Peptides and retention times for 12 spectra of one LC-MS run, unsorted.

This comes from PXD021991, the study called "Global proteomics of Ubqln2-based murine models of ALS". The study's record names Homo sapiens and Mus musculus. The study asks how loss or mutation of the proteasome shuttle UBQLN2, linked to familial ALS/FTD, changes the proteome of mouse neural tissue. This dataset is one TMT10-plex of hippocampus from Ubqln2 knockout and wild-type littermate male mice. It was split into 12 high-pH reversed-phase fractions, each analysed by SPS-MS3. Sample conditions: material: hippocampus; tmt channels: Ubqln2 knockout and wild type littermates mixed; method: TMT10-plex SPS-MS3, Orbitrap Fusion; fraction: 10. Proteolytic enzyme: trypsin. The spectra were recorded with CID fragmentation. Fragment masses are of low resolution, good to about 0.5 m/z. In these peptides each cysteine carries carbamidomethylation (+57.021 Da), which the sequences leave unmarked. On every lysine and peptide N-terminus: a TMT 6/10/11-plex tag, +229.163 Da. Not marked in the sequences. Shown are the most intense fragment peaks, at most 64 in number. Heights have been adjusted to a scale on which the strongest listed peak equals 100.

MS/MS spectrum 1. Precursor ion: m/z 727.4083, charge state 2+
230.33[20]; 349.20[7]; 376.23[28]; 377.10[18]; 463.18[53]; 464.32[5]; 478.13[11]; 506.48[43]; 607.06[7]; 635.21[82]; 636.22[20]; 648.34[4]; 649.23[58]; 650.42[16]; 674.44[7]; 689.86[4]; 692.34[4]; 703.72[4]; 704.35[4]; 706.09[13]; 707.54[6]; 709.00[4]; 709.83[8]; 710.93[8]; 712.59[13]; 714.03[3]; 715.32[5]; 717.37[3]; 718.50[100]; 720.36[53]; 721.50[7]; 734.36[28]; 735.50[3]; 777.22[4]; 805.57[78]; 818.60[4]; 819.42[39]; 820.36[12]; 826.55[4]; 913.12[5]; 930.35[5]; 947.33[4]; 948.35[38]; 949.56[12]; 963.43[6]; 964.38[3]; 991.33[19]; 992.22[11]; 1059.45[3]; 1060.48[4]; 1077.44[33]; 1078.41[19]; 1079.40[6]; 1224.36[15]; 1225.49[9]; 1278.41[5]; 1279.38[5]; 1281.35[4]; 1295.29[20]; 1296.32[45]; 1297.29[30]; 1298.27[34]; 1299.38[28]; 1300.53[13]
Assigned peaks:
y1 +K: 376.23
y2 +S: 463.18
y3 +W: 649.23
y4 +A: 720.36
y5 +V: 819.42
y6 +E: 948.35
y7 +E: 1077.44
b1 +F: 377.10
b3 +EE: 635.21
b4 +V: 734.36
b6 +AW: 991.33
y6-H2O: 930.35
y7-H2O: 1059.45
a1: 349.20
a2: 478.13
a6: 963.43
precursor-H2O^2+: 718.50
y2 isotope: 464.32
b3 isotope: 636.22
y3 isotope: 650.42
y4 isotope: 721.50
b4 isotope: 735.50
y5 isotope: 820.36
b6 isotope: 992.22
Peptide call: FEEVAWSK - firm
RT: 112.0 min

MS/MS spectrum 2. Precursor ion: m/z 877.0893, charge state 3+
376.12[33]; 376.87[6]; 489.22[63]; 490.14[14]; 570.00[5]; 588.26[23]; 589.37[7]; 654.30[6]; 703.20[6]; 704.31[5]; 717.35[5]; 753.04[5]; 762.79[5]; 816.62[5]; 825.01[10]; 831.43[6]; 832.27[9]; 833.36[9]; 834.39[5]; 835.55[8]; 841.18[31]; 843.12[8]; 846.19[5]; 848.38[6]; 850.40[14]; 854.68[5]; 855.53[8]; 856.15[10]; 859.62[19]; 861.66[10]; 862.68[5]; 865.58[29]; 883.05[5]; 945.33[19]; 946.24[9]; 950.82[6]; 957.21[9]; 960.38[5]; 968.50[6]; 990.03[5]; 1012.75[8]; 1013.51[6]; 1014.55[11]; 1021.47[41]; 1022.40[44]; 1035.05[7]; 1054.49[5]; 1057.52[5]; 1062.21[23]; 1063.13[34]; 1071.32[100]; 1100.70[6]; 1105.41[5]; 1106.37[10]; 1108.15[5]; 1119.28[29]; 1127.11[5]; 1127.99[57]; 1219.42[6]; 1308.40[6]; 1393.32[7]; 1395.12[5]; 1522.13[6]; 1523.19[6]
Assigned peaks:
y1 +K: 376.12
y2 +L: 489.22
y3 +V: 588.26
y4 +E: 717.35
y5 +N: 831.43
y6 +E: 960.38
y11^2+: 762.79
y12^2+ +C: 843.12
b4: 703.20
b5 +E: 832.27
b6 +L: 945.33
b7 +C: 1105.41
b8 +N: 1219.42
b12^2+: 835.55
b14^2+ +EN: 957.21
b15^2+ +E: 1021.47
b16^2+ +V: 1071.32
b17^2+ +L: 1127.99
y2 isotope: 490.14
y3 isotope: 589.37
b6 isotope: 946.24
Peptide call: GTWEELCNSSEM(+15.99)ENEVLK - firm
RT: 121.3 min

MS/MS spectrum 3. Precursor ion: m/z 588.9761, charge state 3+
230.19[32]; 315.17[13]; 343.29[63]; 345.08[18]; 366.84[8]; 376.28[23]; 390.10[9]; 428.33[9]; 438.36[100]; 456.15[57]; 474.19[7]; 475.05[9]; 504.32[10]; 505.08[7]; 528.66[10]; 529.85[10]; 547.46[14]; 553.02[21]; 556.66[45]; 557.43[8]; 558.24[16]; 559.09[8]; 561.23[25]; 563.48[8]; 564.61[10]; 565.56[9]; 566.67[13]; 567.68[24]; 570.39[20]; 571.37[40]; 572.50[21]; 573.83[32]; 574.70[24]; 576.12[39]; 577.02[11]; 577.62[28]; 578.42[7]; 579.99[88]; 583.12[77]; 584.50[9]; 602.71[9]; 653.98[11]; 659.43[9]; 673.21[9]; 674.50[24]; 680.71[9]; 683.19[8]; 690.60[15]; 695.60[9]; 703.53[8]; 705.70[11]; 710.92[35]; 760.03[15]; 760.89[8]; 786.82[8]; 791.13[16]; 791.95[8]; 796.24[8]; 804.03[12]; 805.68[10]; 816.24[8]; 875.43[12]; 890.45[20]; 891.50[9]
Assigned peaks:
y3 +VAR: 345.08
y4 +E: 474.19
y5 +S: 561.23
y7 +TE: 791.13
y8 +V: 890.45
b3 +RLC: 659.43
b5 +TD: 875.43
b5^2+: 438.36
b8^2+ +VTE: 602.71
b10^2+ +SE: 710.92
b12-H2O^2+: 786.82
precursor-H2O^3+: 583.12
y7 isotope: 791.95
y8 isotope: 891.50
Peptide call: RLCTDVTESEVAR - firm
RT: 50.5 min

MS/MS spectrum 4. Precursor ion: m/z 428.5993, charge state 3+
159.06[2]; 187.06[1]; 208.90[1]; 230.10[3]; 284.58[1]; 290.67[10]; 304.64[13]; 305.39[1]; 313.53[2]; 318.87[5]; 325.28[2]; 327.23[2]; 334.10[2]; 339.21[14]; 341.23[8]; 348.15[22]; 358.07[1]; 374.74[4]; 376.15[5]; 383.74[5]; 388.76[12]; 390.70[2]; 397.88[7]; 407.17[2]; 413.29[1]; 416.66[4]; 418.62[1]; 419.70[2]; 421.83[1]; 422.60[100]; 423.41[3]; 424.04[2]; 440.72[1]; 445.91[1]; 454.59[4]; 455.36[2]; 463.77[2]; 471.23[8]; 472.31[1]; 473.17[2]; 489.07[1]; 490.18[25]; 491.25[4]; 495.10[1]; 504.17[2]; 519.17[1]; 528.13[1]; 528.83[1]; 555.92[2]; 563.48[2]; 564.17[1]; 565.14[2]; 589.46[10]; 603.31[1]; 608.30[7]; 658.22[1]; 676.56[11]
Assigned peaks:
y1 +K: 376.15
y2 +N: 490.18
y3 +V: 589.46
y4 +S: 676.56
y5^2+ +H: 407.17
y6^2+ +I: 463.77
b2 +QI: 471.23
b3 +H: 608.30
b3^2+: 304.64
b4^2+ +S: 348.15
b5^2+ +V: 397.88
b5-H2O^2+: 388.76
precursor-H2O^3+: 422.60
b2 isotope: 472.31
y2 isotope: 491.25
Peptide call: QIHSVNK - firm
RT: 24.9 min

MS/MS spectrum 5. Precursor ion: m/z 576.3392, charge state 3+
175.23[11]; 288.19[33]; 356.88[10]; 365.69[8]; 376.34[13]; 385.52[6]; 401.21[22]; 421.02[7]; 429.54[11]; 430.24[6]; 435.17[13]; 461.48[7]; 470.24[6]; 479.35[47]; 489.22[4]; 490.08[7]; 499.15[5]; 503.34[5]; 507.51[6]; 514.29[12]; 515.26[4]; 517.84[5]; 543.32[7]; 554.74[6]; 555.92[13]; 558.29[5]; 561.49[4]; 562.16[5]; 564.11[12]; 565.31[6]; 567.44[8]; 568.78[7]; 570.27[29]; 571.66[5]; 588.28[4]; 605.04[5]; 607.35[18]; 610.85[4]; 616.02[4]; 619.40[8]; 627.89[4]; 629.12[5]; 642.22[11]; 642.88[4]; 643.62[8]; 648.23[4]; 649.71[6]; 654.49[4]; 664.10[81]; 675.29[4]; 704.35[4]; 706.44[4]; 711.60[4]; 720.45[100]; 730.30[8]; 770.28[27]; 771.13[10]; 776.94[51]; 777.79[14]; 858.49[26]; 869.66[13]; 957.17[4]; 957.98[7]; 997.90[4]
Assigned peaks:
y1 +R: 175.23
y2 +L: 288.19
y3 +L: 401.21
y5 +QL: 642.22
y6 +Q: 770.28
y7 +V: 869.66
y7^2+: 435.17
b5: 730.30
b6 +Q: 858.49
b6^2+: 429.54
b7^2+ +V: 479.35
b8^2+ +Q: 543.32
b10^2+ +QL: 664.10
b11^2+ +L: 720.45
b12^2+ +L: 776.94
y4 or b3: 514.29
y10^2+ or b9^2+: 607.35
precursor-H2O^3+: 570.27
y6 isotope: 771.13
Peptide call: GLNDTQVQQLLLR - firm
RT: 137.6 min

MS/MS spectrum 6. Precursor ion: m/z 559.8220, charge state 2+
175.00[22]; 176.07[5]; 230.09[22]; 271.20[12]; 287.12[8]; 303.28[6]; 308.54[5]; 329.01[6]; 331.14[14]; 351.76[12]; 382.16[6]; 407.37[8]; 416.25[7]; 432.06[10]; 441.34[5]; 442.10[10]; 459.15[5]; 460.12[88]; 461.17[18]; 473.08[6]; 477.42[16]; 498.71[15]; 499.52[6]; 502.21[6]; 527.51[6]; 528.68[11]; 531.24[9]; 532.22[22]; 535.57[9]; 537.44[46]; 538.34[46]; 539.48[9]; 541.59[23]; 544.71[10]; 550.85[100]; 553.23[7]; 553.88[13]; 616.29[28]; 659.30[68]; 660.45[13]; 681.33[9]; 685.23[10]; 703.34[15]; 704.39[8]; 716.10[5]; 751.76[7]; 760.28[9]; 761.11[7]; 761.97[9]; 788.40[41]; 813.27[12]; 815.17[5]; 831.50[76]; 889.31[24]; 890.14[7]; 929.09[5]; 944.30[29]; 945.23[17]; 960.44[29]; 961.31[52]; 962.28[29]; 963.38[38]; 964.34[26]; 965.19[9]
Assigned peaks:
y1 +R: 175.00
y3 +QL: 416.25
y6 +VGS: 659.30
y7 +E: 788.40
b1 +T: 331.14
b2 +E: 460.12
b4 +VG: 616.29
b5 +S: 703.34
b6 +Q: 831.50
b2-H2O: 442.10
b5-H2O: 685.23
b6-H2O: 813.27
a1: 303.28
a3: 531.24
precursor-H2O^2+: 550.85
b2 isotope: 461.17
y6 isotope: 660.45
b5 isotope: 704.39
Peptide call: TEVGSQLR - firm
RT: 25.6 min

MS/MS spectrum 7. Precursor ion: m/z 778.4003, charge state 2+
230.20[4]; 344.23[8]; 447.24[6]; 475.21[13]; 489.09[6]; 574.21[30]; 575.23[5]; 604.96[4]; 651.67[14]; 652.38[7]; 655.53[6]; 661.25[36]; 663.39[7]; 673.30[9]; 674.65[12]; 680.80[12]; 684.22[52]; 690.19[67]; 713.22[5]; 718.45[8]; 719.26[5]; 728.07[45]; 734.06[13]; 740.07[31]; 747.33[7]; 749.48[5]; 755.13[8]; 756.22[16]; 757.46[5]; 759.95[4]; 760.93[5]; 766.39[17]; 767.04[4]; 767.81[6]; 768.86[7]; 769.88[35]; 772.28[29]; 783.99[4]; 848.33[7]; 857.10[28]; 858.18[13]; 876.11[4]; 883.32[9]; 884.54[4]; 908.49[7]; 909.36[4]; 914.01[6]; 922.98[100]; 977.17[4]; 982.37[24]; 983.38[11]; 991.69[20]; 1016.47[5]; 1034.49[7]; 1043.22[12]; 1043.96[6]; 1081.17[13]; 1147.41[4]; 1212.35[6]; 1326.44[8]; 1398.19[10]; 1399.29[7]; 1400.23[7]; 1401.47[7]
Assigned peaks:
y6: 755.13
y7 +Q: 883.32
y8 +V: 982.37
b1 +N: 344.23
b2 +M: 475.21
b3 +V: 574.21
b4 +V: 673.30
b7 +QTN: 1016.47
b8 +M: 1147.41
a2: 447.24
b3 isotope: 575.23
y8 isotope: 983.38
Peptide call: NMVVQTNMYAR - firm
RT: 68.8 min

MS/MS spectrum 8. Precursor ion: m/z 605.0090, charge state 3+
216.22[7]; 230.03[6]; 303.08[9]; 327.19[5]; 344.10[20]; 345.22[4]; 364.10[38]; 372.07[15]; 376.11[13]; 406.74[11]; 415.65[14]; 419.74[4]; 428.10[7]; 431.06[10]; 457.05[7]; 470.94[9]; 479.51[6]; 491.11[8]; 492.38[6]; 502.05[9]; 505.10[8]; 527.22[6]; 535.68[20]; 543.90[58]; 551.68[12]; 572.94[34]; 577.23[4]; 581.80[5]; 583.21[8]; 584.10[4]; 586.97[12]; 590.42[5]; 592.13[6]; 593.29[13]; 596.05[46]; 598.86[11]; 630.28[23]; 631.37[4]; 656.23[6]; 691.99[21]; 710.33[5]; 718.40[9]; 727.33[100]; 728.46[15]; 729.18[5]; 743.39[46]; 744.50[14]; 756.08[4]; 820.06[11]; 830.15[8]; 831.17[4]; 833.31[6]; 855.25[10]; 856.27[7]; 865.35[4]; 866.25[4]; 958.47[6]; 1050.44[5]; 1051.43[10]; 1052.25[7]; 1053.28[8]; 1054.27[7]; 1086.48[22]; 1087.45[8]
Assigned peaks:
y2 +QR: 303.08
y3 +Q: 431.06
y3^2+: 216.22
y4 +A: 502.05
y6 +PQ: 727.33
y6^2+: 364.10
y7 +Q: 855.25
y7^2+: 428.10
y8^2+ +Q: 492.38
y9^2+ +S: 535.68
b5: 743.39
b7 +SQ: 958.47
b8 +Q: 1086.48
b8^2+: 543.90
b10^2+ +PQ: 656.23
b11^2+ +A: 691.99
b12^2+ +Q: 756.08
b13^2+ +Q: 820.06
y6-NH3: 710.33
b7-H2O^2+: 470.94
a2: 376.11
y5 or b4: 630.28
precursor-H2O^3+: 598.86
y6 isotope: 728.46
b5 isotope: 744.50
b8 isotope: 1087.45
Peptide call: SSLIISQQPQAQQR - firm
RT: 61.2 min

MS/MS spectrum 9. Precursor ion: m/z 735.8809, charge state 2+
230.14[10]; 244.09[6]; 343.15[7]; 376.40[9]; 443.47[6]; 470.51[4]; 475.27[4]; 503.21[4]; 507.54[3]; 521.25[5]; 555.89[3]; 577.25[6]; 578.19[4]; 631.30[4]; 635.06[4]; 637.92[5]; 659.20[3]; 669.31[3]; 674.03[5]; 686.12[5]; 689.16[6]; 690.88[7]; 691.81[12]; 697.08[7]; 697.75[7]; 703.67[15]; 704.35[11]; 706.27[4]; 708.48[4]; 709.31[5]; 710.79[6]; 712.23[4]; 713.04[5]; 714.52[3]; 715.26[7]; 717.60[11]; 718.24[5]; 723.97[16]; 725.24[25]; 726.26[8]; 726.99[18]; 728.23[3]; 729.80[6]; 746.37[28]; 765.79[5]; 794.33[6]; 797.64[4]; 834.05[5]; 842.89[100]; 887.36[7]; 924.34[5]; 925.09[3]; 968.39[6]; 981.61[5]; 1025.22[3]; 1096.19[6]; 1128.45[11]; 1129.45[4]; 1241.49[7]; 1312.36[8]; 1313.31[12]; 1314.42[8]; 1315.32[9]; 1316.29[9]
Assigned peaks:
y1 +K: 376.40
y4 +SMM: 725.24
y6 +QD: 968.39
y7 +C: 1128.45
b1 +L: 343.15
b2 +C: 503.21
b3 +Q: 631.30
b4 +D: 746.37
a2: 475.27
precursor-H2O^2+: 726.99
y4 isotope: 726.26
y7 isotope: 1129.45
Peptide call: LCQDSMMK - firm
RT: 69.7 min

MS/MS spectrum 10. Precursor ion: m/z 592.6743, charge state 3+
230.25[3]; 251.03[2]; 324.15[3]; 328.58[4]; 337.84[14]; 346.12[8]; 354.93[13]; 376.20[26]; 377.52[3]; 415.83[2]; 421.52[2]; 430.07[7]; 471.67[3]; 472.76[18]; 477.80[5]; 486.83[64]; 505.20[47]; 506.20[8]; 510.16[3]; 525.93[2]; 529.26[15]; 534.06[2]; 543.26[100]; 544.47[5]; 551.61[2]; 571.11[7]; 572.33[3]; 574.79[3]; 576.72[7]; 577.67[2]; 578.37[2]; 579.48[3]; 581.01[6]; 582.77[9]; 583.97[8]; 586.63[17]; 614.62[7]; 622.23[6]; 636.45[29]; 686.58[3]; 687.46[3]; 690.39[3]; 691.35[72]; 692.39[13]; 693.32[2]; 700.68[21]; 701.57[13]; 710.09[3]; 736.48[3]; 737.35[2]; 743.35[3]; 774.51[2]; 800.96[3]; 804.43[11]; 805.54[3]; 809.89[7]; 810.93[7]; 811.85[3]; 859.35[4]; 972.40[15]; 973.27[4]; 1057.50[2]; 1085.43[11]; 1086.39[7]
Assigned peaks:
y1 +K: 376.20
y2 +E: 505.20
y3 +W: 691.35
y3^2+: 346.12
y4 +I: 804.43
b2^2+ +RD: 251.03
b6: 859.35
b6^2+: 430.07
b7 +L: 972.40
b7^2+: 486.83
b8 +I: 1085.43
b8^2+: 543.26
b9^2+ +W: 636.45
b10^2+ +E: 700.68
precursor-H2O^3+: 586.63
y2 isotope: 506.20
y3 isotope: 692.39
y4 isotope: 805.54
b7 isotope: 973.27
b8 isotope: 1086.39
Peptide call: RDSSPSLIWEK - firm
RT: 94.3 min

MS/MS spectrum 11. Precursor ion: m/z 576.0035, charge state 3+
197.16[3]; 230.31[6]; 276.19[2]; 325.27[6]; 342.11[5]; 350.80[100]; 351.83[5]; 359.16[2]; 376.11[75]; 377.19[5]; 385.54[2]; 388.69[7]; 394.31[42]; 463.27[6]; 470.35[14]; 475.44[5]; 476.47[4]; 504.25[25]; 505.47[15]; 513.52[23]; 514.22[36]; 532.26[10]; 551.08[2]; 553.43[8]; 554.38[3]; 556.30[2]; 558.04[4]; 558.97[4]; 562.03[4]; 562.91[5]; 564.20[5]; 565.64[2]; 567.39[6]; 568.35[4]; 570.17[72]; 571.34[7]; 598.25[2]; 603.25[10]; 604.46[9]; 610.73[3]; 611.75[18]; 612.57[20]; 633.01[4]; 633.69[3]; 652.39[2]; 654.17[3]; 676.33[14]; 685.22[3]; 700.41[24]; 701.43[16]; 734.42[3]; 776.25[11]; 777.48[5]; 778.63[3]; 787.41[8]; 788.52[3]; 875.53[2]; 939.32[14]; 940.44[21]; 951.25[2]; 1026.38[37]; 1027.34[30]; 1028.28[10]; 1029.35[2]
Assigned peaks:
y1 +K: 376.11
y2 +Q: 504.25
y3 +V: 603.25
y4 +P: 700.41
y4^2+: 350.80
y5 +S: 787.41
y5^2+: 394.31
b5: 776.25
b5^2+: 388.69
b6 +Y: 939.32
b6^2+: 470.35
b7 +S: 1026.38
b7^2+: 514.22
b9^2+ +PV: 611.75
b10^2+ +Q: 676.33
y1-NH3: 359.16
b8-H2O^2+: 553.43
precursor-H2O^3+: 570.17
y5 isotope: 788.52
b7 isotope: 1027.34
Peptide call: FLTNAYSPVQK - firm
RT: 119.4 min

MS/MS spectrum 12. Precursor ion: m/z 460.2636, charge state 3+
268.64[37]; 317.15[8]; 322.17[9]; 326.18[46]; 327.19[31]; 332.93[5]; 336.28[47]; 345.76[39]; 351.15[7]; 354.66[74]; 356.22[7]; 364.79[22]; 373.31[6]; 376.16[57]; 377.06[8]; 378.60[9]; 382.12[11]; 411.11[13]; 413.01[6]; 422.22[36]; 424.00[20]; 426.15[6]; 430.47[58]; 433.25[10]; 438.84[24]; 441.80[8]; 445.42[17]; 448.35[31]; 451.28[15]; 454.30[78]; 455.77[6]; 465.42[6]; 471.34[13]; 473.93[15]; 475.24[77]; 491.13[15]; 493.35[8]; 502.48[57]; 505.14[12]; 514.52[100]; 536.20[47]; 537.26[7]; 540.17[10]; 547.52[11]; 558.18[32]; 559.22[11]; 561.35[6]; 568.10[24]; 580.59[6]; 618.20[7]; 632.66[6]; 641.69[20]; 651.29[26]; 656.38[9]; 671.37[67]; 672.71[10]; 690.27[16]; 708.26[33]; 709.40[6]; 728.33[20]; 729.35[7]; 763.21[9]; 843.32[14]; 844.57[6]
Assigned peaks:
y1 +K: 376.16
y2 +C: 536.20
y2^2+: 268.64
y3 +D: 651.29
y3^2+: 326.18
y4 +G: 708.26
y4^2+: 354.66
y5^2+ +L: 411.11
b2 +IQ: 471.34
b3 +S: 558.18
b4 +L: 671.37
b4^2+: 336.28
b5 +G: 728.33
b5^2+: 364.79
b6 +D: 843.32
b6^2+: 422.22
b7^2+ +C: 502.48
y4-H2O: 690.27
b7-H2O^2+: 493.35
precursor-H2O^3+: 454.30
y1 isotope: 377.06
y2 isotope: 537.26
b3 isotope: 559.22
y4 isotope: 709.40
b5 isotope: 729.35
Peptide call: IQSLGDCK - firm
RT: 66.0 min